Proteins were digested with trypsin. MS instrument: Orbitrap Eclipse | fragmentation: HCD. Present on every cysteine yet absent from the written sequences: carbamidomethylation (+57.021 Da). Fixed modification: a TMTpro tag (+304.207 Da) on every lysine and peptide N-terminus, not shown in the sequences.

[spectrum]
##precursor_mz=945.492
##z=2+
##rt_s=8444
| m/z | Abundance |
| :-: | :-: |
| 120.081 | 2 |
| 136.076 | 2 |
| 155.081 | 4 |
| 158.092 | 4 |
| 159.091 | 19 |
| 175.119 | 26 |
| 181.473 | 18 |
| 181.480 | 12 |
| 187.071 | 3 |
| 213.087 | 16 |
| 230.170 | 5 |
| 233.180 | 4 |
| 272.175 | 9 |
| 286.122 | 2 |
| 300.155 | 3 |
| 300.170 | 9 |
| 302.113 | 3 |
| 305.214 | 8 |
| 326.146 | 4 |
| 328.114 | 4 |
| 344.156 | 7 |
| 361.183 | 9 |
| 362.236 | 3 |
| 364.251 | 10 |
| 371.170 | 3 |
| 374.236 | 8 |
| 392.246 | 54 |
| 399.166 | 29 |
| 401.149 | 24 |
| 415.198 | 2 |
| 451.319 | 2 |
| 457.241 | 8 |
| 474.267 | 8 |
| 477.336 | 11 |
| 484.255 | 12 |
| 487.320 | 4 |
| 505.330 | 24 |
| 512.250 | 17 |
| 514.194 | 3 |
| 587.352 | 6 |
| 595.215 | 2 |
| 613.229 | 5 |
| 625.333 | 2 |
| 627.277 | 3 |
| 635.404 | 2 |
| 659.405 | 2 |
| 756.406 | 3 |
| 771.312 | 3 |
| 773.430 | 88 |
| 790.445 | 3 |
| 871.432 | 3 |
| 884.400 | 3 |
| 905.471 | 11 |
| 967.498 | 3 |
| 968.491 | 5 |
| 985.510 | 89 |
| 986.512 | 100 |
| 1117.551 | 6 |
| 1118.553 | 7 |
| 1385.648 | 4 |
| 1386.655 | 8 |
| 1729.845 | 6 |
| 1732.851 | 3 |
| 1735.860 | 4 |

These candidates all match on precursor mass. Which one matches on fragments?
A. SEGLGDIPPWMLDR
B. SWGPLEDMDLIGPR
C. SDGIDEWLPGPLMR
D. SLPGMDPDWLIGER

D, which is SLPGMDPDWLIGER.

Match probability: 0.99
Peak annotations: {"986.512": "y8 iso1", "985.510": "y8", "773.430": "y6", "392.246": "b1", "399.166": "PDW internal", "175.119": "y1", "401.149": "PGMD internal", "505.330": "b2", "159.091": "imm. W", "512.250": "PDWL internal", "213.087": "DP internal", "484.255": "y8-H2O++", "477.336": "a2", "905.471": "b6", "364.251": "a1", "361.183": "y3", "272.175": "WL-CO internal", "300.170": "WL internal", "305.214": "whole tag", "457.241": "y4-NH3", "474.267": "y4", "1118.553": "b8 iso1", "344.156": "y3-NH3", "1117.551": "b8", "587.352": "y5", "613.229": "PGMDPD internal", "968.491": "y8-NH3", "158.092": "y1-NH3", "155.081": "PG internal", "487.320": "b2-H2O", "328.114": "DPD internal", "1385.648": "y12", "756.406": "y6-NH3", "514.194": "DPDW internal", "300.155": "IGE internal", "790.445": "b5", "187.071": "GE internal", "967.498": "y8-H2O", "302.113": "DW internal", "871.432": "y7-NH3", "415.198": "DWL internal", "286.122": "PGM internal", "625.333": "PDWLI internal", "659.405": "b4"}